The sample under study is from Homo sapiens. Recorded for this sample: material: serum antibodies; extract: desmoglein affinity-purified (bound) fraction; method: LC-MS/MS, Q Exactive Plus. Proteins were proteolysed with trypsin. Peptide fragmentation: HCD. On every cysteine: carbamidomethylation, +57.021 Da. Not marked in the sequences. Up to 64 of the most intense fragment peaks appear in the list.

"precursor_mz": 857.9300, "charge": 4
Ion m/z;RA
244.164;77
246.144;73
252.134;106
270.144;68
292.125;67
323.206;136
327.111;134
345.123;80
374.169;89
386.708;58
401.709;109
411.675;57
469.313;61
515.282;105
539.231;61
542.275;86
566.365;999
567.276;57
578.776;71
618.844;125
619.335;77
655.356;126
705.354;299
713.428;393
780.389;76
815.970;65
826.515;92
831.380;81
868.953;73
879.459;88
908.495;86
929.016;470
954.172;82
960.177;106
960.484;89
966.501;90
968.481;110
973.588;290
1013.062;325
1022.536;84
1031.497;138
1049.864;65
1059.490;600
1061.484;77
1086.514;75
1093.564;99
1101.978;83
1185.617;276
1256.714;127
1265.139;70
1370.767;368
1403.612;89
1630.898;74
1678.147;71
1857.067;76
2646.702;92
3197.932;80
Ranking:
1) [Acetyl]-VESKYGPPCPSCPAPEFLGGPSVFLFPPKPK [90%]
PTMs: acetylation on the N-terminus; Backbone bonds with an ion: 11 of 30; Source protein: Immunoglobulin heavy constant gamma 4 (IGHG4, P01861); Residues: 98-128; Taxon: Homo sapiens; Neutral mass: 3427.691 Da
Assignments:
244.164,y2
469.313,y4
566.365,y5
713.428,y6
826.515,y7
973.588,y8
1370.767,y13
815.970,y15(2+)
929.016,y17(2+)
1013.062,y19(2+)
1265.139,y23(2+)
252.134,internal GPP
323.206,internal PPK
327.111,internal CPS-18
345.123,internal CPS
374.169,internal PEF